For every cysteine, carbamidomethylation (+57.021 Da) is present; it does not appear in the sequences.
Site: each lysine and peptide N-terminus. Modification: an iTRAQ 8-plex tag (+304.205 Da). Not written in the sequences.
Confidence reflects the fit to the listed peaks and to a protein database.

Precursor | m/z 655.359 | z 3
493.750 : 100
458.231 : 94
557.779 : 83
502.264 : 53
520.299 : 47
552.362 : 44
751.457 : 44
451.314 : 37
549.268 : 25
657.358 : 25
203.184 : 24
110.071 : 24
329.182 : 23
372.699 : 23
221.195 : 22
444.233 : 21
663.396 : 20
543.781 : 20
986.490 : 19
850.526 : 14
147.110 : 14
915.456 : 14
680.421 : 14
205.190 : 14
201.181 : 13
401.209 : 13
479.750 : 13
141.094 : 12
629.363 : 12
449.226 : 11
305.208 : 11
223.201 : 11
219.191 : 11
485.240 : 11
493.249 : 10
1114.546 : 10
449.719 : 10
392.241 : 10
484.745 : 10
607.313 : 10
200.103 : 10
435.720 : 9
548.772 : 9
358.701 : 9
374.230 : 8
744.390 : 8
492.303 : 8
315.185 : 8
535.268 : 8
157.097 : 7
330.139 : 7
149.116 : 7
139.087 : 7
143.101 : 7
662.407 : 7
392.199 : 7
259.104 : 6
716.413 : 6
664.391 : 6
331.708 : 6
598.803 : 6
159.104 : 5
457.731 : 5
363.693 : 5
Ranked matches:
1. SQHSGNAQVAQTK 0.99
Mods: only the fixed ones
Calculated monoisotopic mass: 1963.0697 Da
Share of listed intensity explained: 71%
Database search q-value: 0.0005
Observed mass: 1963.055 Da
Order not shown by the fragments: none
Ion assignments: y1 (451.31), y2 (552.36), y3 (680.42), y4 (751.46), y5 (850.53), b1 (392.24), b2 (520.30), b3 (657.36), b3^2 (329.18), b4 (744.39), b4^2 (372.70), b5^2 (401.21), b6 (915.46), b6^2 (458.23), b7 (986.49), b7^2 (493.75), b8 (1114.55), b8^2 (557.78), b9^2 (607.31), y3-18 (662.41), y3-17 (663.40), y3-18^2 (331.71), b4-18^2 (363.69), b5-18^2 (392.20), b6-18^2 (449.23), b6-17^2 (449.72), b7-18^2 (484.75), b7-17^2 (485.24), b8-18^2 (548.77), b8-17^2 (549.27), b9-17^2 (598.80), a2 (492.30), a3 (629.36), int(AQ) (200.10), int(SGN) (259.10), int(SGNA) (330.14), H immonium (110.07)

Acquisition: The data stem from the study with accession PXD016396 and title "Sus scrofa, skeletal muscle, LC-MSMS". Derived from Sus scrofa domesticus. Sample conditions: run type: fraction series; strain: Duroc x Landrace x Large White crossbred; material: longissimus dorsi skeletal muscle; multiplexed diets: control (1.31% lysine), lysine deficiency (0.83% lysine), lysine rescue, pooled reference; fraction: 10. Digestion enzyme: trypsin. Acquisition details: instrument Orbitrap Fusion, fragmentation HCD.